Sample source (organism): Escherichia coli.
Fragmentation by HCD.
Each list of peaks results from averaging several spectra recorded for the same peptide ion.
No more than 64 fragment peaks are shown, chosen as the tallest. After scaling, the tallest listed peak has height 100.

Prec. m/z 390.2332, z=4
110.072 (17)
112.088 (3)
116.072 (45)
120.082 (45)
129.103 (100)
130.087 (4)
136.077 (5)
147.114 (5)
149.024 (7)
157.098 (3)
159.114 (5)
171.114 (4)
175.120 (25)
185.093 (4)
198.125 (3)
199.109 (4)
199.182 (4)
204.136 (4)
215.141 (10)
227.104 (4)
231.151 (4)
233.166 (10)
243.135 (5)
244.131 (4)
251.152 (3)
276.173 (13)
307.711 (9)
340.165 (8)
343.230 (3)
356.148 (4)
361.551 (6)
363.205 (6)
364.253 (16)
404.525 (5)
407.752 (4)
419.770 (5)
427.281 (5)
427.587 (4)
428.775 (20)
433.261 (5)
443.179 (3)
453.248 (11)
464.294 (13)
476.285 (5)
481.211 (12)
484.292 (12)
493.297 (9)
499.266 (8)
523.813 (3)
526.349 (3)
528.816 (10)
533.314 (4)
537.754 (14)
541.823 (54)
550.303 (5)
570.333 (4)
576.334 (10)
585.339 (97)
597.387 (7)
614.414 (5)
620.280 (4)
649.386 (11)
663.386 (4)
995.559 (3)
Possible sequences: {"LFKSPEEIAVLRR": "99%"}
Modifications: none
Elemental formula: C71H120N20O19
Share of listed intensity explained: 57%
Bonds covered: 8 of 12
Protein's organism: Escherichia coli
Peak labels: imm. R-NH3 = 112.09, imm. F = 120.08, internal SP-CO = 157.10, internal AV = 171.11, y1+ = 175.12, internal SP = 185.09, internal PE-CO = 199.11, internal EI-CO = 215.14, internal PE = 227.10, a2+ = 233.17, internal EI = 243.14, internal FK = 276.17, y5++ = 307.71, internal PEE = 356.15, y9+++ = 361.55, internal FKS = 363.21, y6++ = 364.25, y7-H2O++ = 419.77, y3-NH3+ = 427.28, y7++ = 428.78, y11+++ = 433.26, internal SPEE = 443.18, b4+ = 476.29, y8-H2O++ = 484.29, y8++ = 493.30, y4-NH3+ = 526.35, y9-NH3++ = 533.31, y9++ = 541.82, y10-H2O++ = 576.33, y10++ = 585.34, y5-NH3+ = 597.39, y5+ = 614.41, y11++ = 649.39